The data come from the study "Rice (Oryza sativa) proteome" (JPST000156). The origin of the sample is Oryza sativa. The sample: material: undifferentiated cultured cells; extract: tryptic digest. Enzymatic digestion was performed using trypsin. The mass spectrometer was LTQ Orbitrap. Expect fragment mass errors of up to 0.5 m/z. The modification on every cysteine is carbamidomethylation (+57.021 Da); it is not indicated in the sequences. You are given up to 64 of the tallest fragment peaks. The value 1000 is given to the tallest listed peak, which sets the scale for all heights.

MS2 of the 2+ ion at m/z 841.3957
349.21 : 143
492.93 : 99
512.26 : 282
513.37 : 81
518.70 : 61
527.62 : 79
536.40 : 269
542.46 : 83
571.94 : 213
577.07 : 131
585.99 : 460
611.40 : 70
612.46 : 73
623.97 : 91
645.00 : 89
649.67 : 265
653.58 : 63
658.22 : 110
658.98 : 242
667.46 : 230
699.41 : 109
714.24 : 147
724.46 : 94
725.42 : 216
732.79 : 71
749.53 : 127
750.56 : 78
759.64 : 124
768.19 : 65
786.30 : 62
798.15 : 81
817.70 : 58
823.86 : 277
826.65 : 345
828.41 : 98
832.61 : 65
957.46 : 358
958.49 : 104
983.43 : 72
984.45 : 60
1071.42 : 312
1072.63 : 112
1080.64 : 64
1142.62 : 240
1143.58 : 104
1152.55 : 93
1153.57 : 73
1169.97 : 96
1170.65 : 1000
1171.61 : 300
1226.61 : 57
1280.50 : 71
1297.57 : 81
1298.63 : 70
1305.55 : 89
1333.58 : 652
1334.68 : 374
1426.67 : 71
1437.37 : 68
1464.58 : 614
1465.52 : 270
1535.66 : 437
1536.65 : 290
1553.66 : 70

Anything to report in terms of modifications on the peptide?
No.

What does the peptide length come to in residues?
15 amino acid residues.

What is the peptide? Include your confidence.
SPAEASREENVYMAK, probability 99%

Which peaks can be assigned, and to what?
y3 349.21; y4 512.26; y5 611.40; y6 725.42; y8 983.43; y10 1226.61; y11 1297.57; y11 2+ 649.67; y12 1426.67; y13 2+ 749.53; y14 2+ 798.15; b7 699.41; b8 828.41; b9 957.46; b10 1071.42; b10 2+ 536.40; b11 1170.65; b11 2+ 585.99; b12 1333.58; b12 2+ 667.46; b13 1464.58; b13 2+ 732.79; b14 1535.66; b11-H2O 1152.55; precursor-H2O 2+ 832.61; y4 M+1 513.37; b9 M+1 958.49; b11 M+1 1171.61; y11 M+1 1298.63; b12 M+1 1334.68; b13 M+1 1465.52; b14 M+1 1536.65

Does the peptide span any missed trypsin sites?
Number missed: 1, directly after R7.

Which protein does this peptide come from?
14-3-3-like protein GF14-F (GF14F, Q06967), residues 2 to 16.